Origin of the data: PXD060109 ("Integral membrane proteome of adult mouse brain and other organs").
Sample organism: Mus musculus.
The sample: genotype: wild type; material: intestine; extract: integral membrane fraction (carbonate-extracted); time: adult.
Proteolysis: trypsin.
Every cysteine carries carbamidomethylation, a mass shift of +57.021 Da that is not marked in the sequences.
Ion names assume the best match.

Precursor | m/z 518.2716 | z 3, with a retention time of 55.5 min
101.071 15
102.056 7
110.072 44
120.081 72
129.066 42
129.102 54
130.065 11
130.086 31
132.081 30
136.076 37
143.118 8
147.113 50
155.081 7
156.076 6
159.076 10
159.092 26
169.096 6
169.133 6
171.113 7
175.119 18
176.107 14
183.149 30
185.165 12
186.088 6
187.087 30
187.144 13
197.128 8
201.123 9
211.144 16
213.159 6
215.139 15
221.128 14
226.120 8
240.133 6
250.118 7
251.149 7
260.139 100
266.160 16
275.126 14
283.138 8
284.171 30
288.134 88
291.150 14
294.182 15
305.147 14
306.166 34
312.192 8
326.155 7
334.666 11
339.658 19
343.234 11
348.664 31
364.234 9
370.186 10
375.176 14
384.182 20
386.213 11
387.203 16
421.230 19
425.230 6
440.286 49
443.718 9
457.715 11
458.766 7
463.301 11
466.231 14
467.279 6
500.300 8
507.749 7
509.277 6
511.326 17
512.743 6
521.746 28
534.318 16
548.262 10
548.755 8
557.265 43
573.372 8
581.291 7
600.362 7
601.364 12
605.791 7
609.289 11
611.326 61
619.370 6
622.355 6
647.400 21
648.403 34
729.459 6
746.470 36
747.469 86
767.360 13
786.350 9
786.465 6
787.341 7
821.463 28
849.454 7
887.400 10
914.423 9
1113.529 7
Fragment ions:
- Imm-Q, 101.071
- Imm-E, 102.056
- Imm-H, 110.072
- Imm-F, 120.081
- y1-H2O, 129.102
- y1-NH3, 130.086
- y1, 147.113
- Imm-W, 159.092
- internal-PPV, 294.182
- b4++, 305.147
- b5-H2O++, 339.658
- y3, 343.234
- b5++, 348.664
- b6-H2O++, 375.176
- b6++, 384.182
- y4, 440.286
- b7++, 457.715
- y5, 511.326
- b8-H2O++, 512.743
- b8++, 521.746
- b9-H2O++, 548.262
- b9-NH3++, 548.755
- b9++, 557.265
- a4, 581.291
- b10++, 605.791
- b4, 609.289
- y6-NH3, 622.355
- b6, 767.360
- b7, 914.423
- b9, 1113.529
Plausible peptides:
1. WREHSAFQAPPVK (prob. 99%)
Modified residues: none
Molecular formula: C72H105N21O18
Calculated monoisotopic mass: 1551.7946 Da
Explained intensity: 35%
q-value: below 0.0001
Residues the ladder does not order: W1-H4, P11-V12